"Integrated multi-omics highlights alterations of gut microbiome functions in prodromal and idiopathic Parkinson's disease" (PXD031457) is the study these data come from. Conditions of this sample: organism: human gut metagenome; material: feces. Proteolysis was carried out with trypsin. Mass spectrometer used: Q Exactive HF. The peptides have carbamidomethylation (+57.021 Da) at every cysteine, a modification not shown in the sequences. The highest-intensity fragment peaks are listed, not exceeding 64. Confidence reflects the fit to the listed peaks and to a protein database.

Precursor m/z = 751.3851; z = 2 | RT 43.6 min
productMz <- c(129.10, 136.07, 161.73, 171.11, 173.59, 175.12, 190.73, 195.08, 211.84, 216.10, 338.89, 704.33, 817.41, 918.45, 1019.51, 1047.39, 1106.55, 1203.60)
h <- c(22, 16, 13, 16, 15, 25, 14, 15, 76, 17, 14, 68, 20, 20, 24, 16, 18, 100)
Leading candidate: LGQPSTTLSGGEAQR - 99%
Modifications: none
Calculated mass: 1500.7532 Da
Mass error: +1.6 ppm
Explained intensity: 57%
Order not shown by the fragments: L1-G2, S9-Q14
Annotated peaks: b2 (171.11), y1 (175.12), y7 (704.33), y8 (817.41), y9 (918.45), y10 (1019.51), y11 (1106.55), y12 (1203.60)